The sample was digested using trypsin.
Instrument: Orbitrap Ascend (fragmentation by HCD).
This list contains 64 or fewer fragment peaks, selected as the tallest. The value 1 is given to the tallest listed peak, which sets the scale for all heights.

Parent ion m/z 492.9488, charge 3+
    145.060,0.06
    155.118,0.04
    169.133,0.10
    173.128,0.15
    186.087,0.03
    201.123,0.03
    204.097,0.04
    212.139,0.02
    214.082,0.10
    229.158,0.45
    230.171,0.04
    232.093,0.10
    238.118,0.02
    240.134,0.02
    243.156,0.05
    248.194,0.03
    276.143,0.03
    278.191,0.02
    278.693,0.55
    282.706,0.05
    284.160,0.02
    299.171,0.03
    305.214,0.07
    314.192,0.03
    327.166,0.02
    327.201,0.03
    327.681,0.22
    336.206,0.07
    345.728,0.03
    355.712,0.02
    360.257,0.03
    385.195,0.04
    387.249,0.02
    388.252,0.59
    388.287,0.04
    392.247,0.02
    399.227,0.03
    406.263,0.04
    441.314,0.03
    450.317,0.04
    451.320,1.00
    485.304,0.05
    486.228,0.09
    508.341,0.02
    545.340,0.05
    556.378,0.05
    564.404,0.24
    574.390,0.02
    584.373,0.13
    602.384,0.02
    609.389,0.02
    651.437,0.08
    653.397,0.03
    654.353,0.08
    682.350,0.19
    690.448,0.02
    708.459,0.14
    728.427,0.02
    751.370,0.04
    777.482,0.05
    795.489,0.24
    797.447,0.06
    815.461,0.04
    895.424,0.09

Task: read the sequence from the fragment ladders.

The neutral mass is 1475.825 Da for the 3+ precursor at m/z 492.9488.

y ions, from the C-terminus, starting at water plus a proton (19.018):
y1 451.320: +432.302 = K(+304.21)
y2 564.404: +113.084 = L/I
y3 651.437: +87.033 = S
y4 708.459: +57.022 = G
y5 795.489: +87.030 = S
Step from the last y ion to MH+: 681.34 = a gap (residues unknown)

From a start of one proton (1.007), the b ions read from the N-terminal end:
b1 486.228: +485.221 = T(+79.97) with the terminal +304.21
b3 682.350: +196.122 = tentatively P + V, order unknown

So far the sequence reads [+304.2071]-T[+79.9663]{196.122}SGSLK[+304.2071], with masses in place of the unread parts. L = Leu or Ile.

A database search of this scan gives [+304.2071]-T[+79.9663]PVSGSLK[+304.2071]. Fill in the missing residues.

PV weighs 196.121, for the gap of 196.122.
The peptide's calculated mass is 1475.825 Da.

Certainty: 0.99
Interpreted peaks: 145.060 int(SG), 173.128 int(SL-CO), 201.123 int(SL), 214.082 int(SGS-H2O), 232.093 int(SGS), 282.706 y2²⁺, 284.160 int(PVS), 305.214 cleaved tag, 345.728 y4-H2O²⁺, 451.320 y1, 485.304 b2-H3PO4, 486.228 b1, 564.404 y2, 584.373 b3-H3PO4, 651.437 y3, 654.353 a3, 682.350 b3, 690.448 y4-H2O, 708.459 y4, 728.427 b5-H3PO4, 751.370 b4-H2O, 777.482 y5-H2O, 795.489 y5, 815.461 b6-H3PO4, 895.424 b6-H2O